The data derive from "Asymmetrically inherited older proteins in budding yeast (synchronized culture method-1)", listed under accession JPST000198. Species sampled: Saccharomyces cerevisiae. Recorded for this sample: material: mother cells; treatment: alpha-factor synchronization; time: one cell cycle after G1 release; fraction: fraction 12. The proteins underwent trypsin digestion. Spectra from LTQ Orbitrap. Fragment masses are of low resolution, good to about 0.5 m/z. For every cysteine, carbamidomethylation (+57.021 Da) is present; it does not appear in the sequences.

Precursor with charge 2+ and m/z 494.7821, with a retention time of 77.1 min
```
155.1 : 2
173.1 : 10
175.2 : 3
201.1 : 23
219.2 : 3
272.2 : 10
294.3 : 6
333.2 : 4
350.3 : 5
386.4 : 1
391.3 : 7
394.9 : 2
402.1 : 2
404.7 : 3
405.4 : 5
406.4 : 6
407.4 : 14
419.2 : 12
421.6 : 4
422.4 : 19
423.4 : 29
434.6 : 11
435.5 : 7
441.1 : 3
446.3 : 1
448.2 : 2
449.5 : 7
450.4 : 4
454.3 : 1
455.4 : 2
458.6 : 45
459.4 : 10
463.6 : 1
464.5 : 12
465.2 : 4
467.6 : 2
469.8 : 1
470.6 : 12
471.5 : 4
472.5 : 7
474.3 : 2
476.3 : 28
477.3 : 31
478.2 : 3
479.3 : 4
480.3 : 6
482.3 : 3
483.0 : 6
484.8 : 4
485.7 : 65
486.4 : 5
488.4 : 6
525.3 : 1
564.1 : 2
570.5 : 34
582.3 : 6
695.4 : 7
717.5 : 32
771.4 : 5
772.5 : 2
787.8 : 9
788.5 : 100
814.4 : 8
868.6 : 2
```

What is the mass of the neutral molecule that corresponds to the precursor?
From (m/z − 1.00728) × 2 we get 987.550 Da.

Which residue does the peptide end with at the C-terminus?
Arginine, i.e. R.

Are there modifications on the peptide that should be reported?
Yes, it has a heavy SILAC label on R8.

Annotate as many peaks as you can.
173.1 = a2, 201.1 = b2, 272.2 = b3, 294.3 = y2, 391.3 = a4, 407.4 = y3, 419.2 = b4, 485.7 = precursor-H2O++, 570.5 = y4, 582.3 = b5, 695.4 = b6, 717.5 = y5, 788.5 = y6

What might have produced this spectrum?
AEAFYILR[Label:13C(6)] (0.99)